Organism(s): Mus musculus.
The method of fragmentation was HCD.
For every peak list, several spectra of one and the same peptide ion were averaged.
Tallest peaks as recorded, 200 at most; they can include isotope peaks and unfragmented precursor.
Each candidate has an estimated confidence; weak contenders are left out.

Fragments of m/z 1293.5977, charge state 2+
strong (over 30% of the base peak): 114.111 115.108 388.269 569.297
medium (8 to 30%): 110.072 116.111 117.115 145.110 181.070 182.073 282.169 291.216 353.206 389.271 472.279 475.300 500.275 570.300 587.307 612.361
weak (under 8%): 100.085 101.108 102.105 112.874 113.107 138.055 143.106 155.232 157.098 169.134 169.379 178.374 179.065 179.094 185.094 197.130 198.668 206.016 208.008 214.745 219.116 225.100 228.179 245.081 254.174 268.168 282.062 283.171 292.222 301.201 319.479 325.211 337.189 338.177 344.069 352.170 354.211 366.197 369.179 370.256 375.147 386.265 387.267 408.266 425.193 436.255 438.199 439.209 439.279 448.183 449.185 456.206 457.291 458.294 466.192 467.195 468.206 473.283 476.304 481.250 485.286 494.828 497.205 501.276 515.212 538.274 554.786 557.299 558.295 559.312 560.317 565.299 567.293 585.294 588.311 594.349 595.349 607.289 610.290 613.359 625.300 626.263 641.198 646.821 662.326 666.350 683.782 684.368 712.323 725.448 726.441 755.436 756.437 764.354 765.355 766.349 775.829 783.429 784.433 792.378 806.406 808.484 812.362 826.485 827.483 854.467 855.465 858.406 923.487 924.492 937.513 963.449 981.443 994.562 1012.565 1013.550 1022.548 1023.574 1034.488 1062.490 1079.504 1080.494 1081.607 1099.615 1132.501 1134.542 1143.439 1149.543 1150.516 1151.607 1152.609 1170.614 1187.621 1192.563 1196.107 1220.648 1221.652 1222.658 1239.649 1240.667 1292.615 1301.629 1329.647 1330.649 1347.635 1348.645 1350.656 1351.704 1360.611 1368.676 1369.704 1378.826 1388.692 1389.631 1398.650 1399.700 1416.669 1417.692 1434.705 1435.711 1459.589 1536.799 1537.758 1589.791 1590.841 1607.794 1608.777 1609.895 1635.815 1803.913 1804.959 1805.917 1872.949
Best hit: [iTRAQ4plex]-HAFSPVAS[Phospho]VES[Phospho]ASGETLHSPK[iTRAQ4plex]
Certainty: strong, 95%
Modifications: an iTRAQ 4-plex tag on the N-terminus, phosphorylation on S8, phosphorylation on S11 and an iTRAQ 4-plex tag on K21
Elemental formula: C101[13C]6H170N28[15N]2O40P2
Calculated mass: 2585.1808 Da
Explained intensity: 78%
Bond coverage: 14 of 20
From protein: Alpha-2-HS-glycoprotein (Ahsg, P29699)
Protein's organism: Mus musculus
Order taken from the database: S8-S13, G14-E15
Ions assigned: 110.072 imm. H, 114.111 reporter, 115.108 reporter, 116.111 reporter, 117.115 reporter, 145.110 tag ion, 157.098 internal SP-CO, 169.134 internal PV-CO, 185.094 internal SP, 197.130 internal PV, 219.116 internal AF, 225.100 internal HS, 254.174 a1, 268.168 internal PVA, 282.169 b1, 283.171 b1 M+1, 291.216 y1, 292.222 y1 M+1, 325.211 a2, 353.206 b2, 354.211 b2 M+1, 370.256 y2-H2O, 375.147 internal SGET, 388.269 y2, 389.271 y2 M+1, 457.291 y3-H2O, 458.294 y3-H2O M+1, 472.279 a3, 473.283 a3 M+1, 475.300 y3, 476.304 y3 M+1, 500.275 b3, 501.276 b3 M+1, 559.312 a4, 560.317 a4 M+1, 569.297 b4-H2O, 570.300 b4-H2O M+1, 587.307 b4, 588.311 b4 M+1, 594.349 y4-H2O, 595.349 y4-H2O M+1, 612.361 y4, 613.359 y4 M+1, 666.350 b5-H2O, 684.368 b5, 725.448 y5, 726.441 y5 M+1, 755.436 a6, 756.437 a6 M+1, 783.429 b6, 784.433 b6 M+1, 808.484 y6-H2O, 826.485 y6, 827.483 y6 M+1, 854.467 b7, 855.465 b7 M+1, 923.487 b8-H3PO4, 924.492 b8-H3PO4 M+1, 1012.565 y8, 1022.548 b9-H3PO4, 1151.607 b10-H3PO4, 1152.609 b10-H3PO4 M+1, 1239.649 y11-H3PO4, 1240.667 y11-H3PO4 M+1, 1389.631 b12-H3PO4